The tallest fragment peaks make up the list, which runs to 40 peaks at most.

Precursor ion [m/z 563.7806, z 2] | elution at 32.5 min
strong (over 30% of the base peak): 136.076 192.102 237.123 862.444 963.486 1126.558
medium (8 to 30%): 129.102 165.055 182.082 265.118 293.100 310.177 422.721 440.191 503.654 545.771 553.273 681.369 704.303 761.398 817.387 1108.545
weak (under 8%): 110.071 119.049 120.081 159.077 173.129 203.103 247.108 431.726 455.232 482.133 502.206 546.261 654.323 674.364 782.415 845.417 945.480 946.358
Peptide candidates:
- YTTSNHIKY, 99%
Modified residues: none
Molecular formula: C51H75N13O16
Theoretical neutral mass: 1125.5455 Da
Precursor mass error: +1.0 ppm
Backbone bonds with an ion: 7 of 8
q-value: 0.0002
Organism: Homo sapiens
Measured neutral mass: 1125.547 Da
Order not shown by the fragments: N5-H6
Peaks accounted for: y1 +Y = 182.082; y2 +K = 310.177; y5 +NHI = 674.364; y6 +S = 761.398; y7 +T = 862.444; y7^2 = 431.726; y8 +T = 963.486; b2 +YT = 265.118; b6 = 704.303; b7 +I = 817.387; b8 +K = 945.480; y7-NH3 = 845.417; y7-H2O^2 = 422.721; b2-H2O = 247.108; a2 = 237.123; precursor = 1126.558; internal-TT = 203.103; internal-TSNH = 440.191; Imm-H = 110.071; Imm-Y = 136.076

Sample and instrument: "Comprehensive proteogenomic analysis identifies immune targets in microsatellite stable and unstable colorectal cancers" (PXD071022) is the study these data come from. Species sampled: Homo sapiens. Sample details: material: primary tumor tissue (colon); clinical group: colorectal adenocarcinoma; extract: HLA class I peptides (W6/32 immunoprecipitation). The workflow contained no protease digestion step. Tandem mass spectra were obtained on Orbitrap Ascend.